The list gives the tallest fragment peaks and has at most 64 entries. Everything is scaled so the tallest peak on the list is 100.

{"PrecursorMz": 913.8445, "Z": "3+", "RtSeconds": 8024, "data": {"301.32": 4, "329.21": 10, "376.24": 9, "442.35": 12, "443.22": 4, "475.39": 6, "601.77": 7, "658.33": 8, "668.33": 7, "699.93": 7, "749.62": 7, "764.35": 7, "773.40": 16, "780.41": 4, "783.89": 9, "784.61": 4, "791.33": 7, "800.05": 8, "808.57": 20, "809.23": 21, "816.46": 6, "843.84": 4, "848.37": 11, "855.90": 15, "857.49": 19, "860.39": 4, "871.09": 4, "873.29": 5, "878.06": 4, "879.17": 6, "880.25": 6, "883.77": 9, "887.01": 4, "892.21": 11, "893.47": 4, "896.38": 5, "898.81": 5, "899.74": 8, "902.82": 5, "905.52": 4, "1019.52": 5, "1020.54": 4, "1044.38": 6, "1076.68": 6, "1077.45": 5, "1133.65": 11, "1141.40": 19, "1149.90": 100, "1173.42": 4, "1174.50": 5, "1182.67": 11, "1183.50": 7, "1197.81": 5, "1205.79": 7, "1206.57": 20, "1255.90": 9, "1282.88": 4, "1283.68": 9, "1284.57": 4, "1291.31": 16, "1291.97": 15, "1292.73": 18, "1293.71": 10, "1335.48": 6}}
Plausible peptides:
#1 [TMT6plex]-VIPIQC[Carbamidomethyl]NIRNEEEVNNLVK[TMT6plex] 0.99
Monoisotopic mass: 2738.5155 Da; Precursor mass error: -1.4 ppm; Intensity explained: 35%; Source protein: Peroxisomal trans-2-enoyl-CoA reductase (PECR, Q9BY49); Species: Homo sapiens; Observed mass: 2738.512 Da; Order not shown by the fragments: P3-Q5, C6-E11, E13-V14
Ion assignments:
mz,ion
301.32,a1
329.21,b1
376.24,y1
442.35,b2
443.22,b2 isotope
475.39,y2
780.41,b5
783.89,b11^2+
816.46,y5
848.37,b12^2+
1019.52,b15^2+
1076.68,b16^2+
1149.90,y17^2+
1182.67,b18^2+
1206.57,y18^2+

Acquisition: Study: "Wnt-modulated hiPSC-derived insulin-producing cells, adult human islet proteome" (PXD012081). The sample analysed here came from Homo sapiens. The sample: run type: fraction series; material: hiPSC-derived pancreatic endocrine cells and adult pancreatic islets (mixed in TMT pool); extract: basic pH reversed-phase peptide fraction. The protease used was trypsin. Instrument used: Orbitrap Fusion. Fragmentation used: CID. Fragment tolerance: 0.5 m/z.